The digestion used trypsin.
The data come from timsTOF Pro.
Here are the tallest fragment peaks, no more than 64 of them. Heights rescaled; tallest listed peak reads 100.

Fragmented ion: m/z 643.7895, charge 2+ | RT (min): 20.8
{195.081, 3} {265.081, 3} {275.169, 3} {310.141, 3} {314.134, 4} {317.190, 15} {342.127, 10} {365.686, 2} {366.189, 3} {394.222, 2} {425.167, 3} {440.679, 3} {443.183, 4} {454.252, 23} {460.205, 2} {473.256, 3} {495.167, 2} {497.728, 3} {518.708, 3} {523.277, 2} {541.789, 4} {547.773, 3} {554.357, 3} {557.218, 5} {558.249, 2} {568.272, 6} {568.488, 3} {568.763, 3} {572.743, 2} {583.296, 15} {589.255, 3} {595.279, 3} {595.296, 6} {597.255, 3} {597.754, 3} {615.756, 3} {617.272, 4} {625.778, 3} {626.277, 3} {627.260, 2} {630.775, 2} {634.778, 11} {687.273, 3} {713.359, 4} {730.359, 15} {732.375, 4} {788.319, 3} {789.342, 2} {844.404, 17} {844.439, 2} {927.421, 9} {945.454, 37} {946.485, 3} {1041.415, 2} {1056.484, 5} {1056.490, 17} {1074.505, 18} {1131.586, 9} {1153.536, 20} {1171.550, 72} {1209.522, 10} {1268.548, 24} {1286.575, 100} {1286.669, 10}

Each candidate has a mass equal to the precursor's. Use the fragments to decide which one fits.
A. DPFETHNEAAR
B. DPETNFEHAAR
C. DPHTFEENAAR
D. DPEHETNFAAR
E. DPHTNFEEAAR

Answer: B
In terms of matched b and y ions, the counts are 5 for A, 13 for B, 4 for C, 6 for D and 4 for E.

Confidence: secure, 99%
Ion assignments:
1286.575  parent
1171.550  y10
945.454  y8
454.252  y4
1153.536  y10-H2O
1074.505  y9
844.404  y7
583.296  y5
730.359  y6
317.190  y3
634.778  parent-H2O^2
342.127  b3
557.218  b5
1056.484  y9-H2O
314.134  a3
443.183  b4
687.273  b6-NH3
425.167  b4-H2O
365.686  y6^2
1041.415  b9